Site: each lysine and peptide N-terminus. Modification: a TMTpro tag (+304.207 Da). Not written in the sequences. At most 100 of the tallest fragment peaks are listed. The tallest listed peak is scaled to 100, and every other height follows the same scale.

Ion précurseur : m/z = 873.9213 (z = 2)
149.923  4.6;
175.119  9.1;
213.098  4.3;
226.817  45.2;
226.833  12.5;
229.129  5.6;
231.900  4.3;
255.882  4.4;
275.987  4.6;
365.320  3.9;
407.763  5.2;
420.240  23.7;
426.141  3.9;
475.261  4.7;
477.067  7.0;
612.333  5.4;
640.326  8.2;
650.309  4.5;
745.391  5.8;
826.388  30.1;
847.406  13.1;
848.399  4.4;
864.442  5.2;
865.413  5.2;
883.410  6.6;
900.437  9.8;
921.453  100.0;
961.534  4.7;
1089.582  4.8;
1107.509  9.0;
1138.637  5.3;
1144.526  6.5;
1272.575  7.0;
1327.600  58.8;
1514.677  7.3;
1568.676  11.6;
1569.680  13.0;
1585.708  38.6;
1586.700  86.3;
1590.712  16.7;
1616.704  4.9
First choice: DGYADGW[+3.9949]AQAGTAR
Estimated confidence: very likely, 90%
Next best: none
PTMs: oxidation to kynurenine on W7; Molecular formula: C68[13C]7H112N20[15N]2O26; Theoretical neutral mass: 1745.8294 Da; Intensity explained: 48%; Bond coverage: 7 of 13; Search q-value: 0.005; Precursor neutral mass: 1745.828 Da
Interpreted peaks:
- 175.119: y1
- 229.129: y2-17
- 420.240: b1
- 475.261: y5
- 612.333: a3
- 640.326: b3
- 826.388: b5
- 847.406: y8-17
- 865.413: precursor-17^2+
- 883.410: b6
- 921.453: y9
- 1107.509: y11
- 1144.526: b8
- 1272.575: b9
- 1327.600: y13

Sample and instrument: Enzymatic digestion was performed using trypsin. Instrument: Orbitrap Fusion Lumos.